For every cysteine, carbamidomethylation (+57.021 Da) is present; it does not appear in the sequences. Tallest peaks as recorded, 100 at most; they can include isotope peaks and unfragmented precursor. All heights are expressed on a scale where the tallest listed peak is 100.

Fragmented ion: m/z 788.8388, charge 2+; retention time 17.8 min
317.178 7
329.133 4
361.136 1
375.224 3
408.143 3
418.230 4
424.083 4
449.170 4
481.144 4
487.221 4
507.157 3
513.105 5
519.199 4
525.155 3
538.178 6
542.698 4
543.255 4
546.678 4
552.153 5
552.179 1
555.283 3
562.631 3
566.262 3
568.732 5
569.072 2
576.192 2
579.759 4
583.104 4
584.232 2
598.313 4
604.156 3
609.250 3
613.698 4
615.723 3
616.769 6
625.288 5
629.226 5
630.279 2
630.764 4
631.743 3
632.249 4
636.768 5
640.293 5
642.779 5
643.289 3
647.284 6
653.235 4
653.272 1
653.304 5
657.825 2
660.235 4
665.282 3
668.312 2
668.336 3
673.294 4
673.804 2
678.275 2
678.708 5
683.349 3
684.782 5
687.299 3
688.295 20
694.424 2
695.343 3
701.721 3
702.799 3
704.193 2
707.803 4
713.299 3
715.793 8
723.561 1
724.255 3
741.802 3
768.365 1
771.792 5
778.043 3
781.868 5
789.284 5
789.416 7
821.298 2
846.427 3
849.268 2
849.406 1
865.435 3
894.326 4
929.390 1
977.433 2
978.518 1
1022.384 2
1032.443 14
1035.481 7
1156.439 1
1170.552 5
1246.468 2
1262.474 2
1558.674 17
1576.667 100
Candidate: YEDHDAYGAHTLGQ
Assignment confidence: favoured
What each peak is: 317.178 [y_3], 408.143 [b_3], 418.230 [y_4], 555.283 [y_5], 642.779 [y_12^2], 660.235 [b_5], 678.275 [b_12-H2O^2], 683.349 [y_7], 687.299 [b_12^2], 715.793 [b_13^2], 894.326 [b_7], 1022.384 [b_9], 1576.667 [p]

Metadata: The sample was taken from Caulobacter vibrioides NA1000. Sample conditions: strain: NA1000; medium: PYE. Digested with trypsin. For these measurements the instrument was timsTOF Pro.